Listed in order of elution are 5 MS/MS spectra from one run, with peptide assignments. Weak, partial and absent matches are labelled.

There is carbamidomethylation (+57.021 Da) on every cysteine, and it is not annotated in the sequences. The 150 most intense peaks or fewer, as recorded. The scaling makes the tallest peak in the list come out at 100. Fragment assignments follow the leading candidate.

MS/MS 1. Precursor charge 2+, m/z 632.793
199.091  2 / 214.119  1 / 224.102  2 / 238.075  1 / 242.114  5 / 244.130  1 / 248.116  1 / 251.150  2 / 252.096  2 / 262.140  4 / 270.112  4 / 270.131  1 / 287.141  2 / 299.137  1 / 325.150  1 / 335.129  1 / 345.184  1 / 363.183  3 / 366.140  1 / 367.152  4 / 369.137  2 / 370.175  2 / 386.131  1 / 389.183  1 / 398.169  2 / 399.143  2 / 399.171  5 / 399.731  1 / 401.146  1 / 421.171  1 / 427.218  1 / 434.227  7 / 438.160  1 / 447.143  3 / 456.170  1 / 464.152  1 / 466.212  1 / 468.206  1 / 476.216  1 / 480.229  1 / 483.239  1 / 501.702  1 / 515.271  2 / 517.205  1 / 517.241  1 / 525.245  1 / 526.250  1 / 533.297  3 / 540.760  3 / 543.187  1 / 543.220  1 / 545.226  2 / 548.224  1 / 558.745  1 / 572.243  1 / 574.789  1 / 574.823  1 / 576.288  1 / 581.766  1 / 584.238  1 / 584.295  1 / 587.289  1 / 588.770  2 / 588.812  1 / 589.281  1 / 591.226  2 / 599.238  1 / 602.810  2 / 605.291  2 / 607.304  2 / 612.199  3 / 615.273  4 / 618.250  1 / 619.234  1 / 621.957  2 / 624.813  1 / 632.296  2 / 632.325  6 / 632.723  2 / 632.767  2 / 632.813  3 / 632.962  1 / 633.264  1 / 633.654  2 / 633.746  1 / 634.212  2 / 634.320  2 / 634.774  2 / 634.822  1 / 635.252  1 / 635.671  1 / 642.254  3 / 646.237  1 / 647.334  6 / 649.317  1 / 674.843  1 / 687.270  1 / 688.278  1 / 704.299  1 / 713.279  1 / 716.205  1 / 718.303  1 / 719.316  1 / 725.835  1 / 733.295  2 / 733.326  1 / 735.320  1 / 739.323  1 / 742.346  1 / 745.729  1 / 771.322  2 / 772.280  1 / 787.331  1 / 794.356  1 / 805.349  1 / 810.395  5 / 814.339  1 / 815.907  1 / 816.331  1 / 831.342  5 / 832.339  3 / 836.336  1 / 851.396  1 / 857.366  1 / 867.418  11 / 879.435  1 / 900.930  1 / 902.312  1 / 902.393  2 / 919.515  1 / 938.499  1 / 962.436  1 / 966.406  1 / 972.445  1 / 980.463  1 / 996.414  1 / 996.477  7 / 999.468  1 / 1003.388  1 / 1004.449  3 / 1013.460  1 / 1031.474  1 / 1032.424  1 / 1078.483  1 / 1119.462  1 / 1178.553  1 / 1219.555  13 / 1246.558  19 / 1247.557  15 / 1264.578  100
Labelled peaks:
  244.130 y2-H2O
  252.096 b3-NH3
  262.140 y2
  363.183 y3
  398.169 b4
  434.227 y4
  438.160 b5-NH3
  515.271 y5-H2O
  525.245 y10-H2O++
  533.297 y5
  618.250 b6
  647.334 y6
  810.395 y7
  814.339 b8-NH3
  867.418 y8
  902.393 b9
  996.477 y9
  1264.578 p
Proposed sequence: NT[Dehydrated]AEGYNVATDK
Confidence: leaning, 75%
Other possibilities: NTAE[Dehydrated]GYNVATDK [doubtful, 5%]
Protein's organism: Akkermansia muciniphila
Neutral mass: 1263.571 Da

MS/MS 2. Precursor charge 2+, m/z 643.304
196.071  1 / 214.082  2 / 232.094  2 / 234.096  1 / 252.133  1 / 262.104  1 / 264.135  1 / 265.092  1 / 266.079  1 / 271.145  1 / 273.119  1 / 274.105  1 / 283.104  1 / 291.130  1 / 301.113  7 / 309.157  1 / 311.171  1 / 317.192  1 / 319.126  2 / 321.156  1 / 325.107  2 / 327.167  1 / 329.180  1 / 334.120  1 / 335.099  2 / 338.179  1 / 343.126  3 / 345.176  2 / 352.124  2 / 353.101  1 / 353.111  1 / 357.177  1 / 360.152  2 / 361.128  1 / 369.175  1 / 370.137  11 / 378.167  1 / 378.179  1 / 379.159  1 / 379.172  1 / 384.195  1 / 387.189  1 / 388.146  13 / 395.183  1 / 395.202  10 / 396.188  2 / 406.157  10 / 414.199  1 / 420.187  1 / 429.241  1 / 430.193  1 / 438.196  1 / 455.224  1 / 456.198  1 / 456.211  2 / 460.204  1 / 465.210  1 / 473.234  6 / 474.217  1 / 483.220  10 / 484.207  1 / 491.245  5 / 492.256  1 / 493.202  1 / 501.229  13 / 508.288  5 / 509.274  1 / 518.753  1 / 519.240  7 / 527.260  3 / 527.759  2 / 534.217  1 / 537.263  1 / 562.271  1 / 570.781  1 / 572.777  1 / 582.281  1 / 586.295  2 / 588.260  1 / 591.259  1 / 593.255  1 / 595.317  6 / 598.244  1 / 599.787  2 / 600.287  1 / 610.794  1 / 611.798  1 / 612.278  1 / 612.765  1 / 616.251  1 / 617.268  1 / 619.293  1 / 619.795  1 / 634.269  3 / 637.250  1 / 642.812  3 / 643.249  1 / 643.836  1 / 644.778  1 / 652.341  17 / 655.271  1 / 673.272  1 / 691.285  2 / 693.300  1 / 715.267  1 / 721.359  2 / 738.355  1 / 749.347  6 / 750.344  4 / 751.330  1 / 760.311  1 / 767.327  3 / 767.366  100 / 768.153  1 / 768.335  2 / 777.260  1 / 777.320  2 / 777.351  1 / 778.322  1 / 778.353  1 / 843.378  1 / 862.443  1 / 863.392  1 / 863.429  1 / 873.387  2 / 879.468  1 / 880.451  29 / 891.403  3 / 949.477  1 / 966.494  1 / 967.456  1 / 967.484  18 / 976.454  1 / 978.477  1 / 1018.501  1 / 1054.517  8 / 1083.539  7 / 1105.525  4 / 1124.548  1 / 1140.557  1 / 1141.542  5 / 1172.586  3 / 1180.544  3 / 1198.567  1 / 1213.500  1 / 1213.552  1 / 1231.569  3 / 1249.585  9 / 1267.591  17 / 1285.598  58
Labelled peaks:
  214.082 b3-H2O
  232.094 b3
  262.104 int SSS
  291.130 a4
  301.113 b4-H2O
  319.126 b4
  321.156 y2-NH3
  338.179 y2
  378.179 y3-NH3
  388.146 b5-H2O
  395.202 y3
  406.157 b5
  491.245 a6
  501.229 b6-H2O
  508.288 y4
  518.753 y10-H2O++
  519.240 b6
  562.271 y11-H2O++
  595.317 y5
  599.787 y12++
  600.287 y12++ isotope
  616.251 b7-H2O
  634.269 b7
  652.341 y6
  673.272 b8-H2O
  691.285 b8
  749.347 y7-H2O
  750.344 y7-H2O isotope
  760.311 b9-H2O
  767.366 y7
  862.443 y8-H2O
  863.429 y8-NH3
  873.387 b10-H2O
  880.451 y8
  891.403 b10
  949.477 y9-H2O
  967.484 y9
  1054.517 y10
  1141.542 y11
  1180.544 y12-H2O
  1198.567 y12
  1285.598 p
Proposed sequence: SGSSSIN[Deamidated]GSIGYR
Confidence: confident, 99%
Mods: deamidation on N7
Monoisotopic mass: 1284.5946 Da
Protein's organism: Akkermansia muciniphila
Neutral mass: 1284.593 Da

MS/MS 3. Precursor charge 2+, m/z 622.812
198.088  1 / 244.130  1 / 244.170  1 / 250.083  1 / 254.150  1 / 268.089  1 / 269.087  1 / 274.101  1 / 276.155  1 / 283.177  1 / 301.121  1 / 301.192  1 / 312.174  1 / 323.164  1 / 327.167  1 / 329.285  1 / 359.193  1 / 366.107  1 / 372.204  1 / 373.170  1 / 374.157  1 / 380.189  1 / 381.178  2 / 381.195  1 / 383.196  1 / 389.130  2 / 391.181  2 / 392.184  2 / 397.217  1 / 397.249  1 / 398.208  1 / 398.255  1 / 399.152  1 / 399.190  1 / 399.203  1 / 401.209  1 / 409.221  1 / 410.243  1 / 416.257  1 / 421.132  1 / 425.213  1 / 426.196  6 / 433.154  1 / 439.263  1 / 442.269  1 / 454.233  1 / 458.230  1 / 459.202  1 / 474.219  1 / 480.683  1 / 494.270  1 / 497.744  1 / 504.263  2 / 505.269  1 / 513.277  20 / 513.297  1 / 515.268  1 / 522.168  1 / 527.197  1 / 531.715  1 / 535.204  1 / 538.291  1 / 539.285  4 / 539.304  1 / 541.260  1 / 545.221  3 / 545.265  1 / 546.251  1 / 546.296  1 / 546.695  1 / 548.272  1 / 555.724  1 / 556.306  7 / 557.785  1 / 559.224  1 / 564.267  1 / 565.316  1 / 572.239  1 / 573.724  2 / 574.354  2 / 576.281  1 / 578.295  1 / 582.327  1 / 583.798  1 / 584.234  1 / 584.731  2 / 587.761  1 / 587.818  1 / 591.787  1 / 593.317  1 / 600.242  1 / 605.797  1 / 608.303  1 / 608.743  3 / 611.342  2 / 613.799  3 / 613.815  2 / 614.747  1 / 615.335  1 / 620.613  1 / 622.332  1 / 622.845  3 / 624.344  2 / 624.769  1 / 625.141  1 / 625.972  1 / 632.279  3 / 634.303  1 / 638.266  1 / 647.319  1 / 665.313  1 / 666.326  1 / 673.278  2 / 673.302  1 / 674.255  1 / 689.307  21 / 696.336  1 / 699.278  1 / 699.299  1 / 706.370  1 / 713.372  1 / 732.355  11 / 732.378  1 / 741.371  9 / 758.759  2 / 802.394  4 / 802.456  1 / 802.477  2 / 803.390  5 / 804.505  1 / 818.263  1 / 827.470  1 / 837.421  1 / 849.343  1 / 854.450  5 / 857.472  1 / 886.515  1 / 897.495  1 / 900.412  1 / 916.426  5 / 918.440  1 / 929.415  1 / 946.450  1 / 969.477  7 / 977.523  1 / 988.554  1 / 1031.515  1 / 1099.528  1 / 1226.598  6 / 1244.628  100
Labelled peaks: nothing assigned
Proposed sequence: not identified
Neutral mass: 1243.609 Da

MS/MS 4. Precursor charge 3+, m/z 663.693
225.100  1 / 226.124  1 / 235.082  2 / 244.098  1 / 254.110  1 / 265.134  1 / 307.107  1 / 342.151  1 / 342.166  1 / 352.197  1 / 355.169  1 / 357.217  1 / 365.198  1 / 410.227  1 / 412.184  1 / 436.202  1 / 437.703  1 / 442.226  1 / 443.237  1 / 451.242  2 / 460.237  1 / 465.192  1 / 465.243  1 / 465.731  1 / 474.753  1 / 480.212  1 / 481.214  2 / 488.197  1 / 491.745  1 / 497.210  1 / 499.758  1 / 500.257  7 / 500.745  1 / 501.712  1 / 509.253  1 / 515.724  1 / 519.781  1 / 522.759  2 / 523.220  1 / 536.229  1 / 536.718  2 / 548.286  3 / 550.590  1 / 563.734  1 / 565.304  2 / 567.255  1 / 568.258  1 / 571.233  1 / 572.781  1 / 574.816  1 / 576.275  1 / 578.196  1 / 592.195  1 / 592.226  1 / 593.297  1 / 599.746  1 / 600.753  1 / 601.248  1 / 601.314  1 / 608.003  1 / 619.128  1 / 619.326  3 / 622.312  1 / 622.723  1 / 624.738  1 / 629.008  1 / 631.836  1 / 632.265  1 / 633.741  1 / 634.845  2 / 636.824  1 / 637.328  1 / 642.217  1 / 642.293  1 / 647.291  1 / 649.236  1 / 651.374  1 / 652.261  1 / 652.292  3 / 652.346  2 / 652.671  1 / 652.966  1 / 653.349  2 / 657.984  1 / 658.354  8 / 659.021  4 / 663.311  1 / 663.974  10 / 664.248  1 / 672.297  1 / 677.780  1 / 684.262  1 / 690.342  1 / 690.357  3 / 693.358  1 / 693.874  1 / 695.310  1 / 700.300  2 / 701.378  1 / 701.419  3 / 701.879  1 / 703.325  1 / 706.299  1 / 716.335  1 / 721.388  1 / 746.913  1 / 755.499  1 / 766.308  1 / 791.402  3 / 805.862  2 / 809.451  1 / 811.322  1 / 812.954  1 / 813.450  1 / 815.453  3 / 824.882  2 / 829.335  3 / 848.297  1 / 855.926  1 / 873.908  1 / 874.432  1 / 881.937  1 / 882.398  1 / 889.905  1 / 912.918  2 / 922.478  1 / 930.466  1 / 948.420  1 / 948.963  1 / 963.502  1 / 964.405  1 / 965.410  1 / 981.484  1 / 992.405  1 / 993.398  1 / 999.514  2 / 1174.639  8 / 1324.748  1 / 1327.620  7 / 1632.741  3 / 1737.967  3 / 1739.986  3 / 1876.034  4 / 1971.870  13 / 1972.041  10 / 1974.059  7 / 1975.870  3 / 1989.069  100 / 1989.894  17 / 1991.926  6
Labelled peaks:
  235.082 b2-NH3
  352.197 b6-H2O++
  365.198 b3
  465.243 b8-H2O++
  465.731 b8-NH3++
  480.212 b4
  522.759 b9-NH3++
  576.275 b5-NH3
  593.297 b5
  634.845 y12++
  701.378 b12++
  701.419 y7
  701.879 b12++ isotope
  721.388 b6
  746.913 y14-NH3++
  812.954 y15++
  813.450 y15++ isotope
  815.453 y8
  930.466 b8-NH3
  1174.639 b10
  1737.967 y16
  1989.069 p
Proposed sequence: NHIDIKPENINLPSGTVK
Confidence: fairly confident, 85%
Mods: none
Monoisotopic mass: 1988.0691 Da
Protein's organism: Akkermansia muciniphila
Neutral mass: 1988.057 Da

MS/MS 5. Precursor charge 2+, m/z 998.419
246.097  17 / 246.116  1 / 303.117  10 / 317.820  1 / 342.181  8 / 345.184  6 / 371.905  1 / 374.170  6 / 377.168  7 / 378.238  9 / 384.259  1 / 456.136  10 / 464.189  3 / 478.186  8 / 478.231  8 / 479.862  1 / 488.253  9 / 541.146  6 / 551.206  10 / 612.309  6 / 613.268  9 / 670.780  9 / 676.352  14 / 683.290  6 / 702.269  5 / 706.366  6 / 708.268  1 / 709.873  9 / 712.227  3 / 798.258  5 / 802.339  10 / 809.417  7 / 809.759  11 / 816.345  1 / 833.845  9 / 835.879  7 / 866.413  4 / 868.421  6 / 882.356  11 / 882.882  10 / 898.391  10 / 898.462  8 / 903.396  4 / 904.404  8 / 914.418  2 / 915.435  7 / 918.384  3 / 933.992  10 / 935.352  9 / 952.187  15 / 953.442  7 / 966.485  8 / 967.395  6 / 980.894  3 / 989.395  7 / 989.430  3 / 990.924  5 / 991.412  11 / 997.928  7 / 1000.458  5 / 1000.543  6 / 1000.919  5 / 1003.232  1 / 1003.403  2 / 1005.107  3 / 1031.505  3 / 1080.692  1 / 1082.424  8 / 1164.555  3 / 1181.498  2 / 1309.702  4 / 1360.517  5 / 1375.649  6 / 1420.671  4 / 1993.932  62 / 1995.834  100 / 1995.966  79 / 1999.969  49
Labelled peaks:
  464.189 y3
  702.269 b7
  903.396 y7-CH4SO
  914.418 b9
  967.395 y7
  1082.424 y8
  1181.498 y9
  1995.834 p
Proposed sequence: NGDAQDTIVDM[Oxidation]LENCER
Confidence: tentative, 40%
Neutral mass: 1994.823 Da

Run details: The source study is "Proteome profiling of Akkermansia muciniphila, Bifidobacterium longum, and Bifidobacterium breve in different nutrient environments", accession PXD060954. Sample organism: Akkermansia muciniphila ATCC BAA-835. Digestion enzyme: trypsin. MS instrument: timsTOF Pro.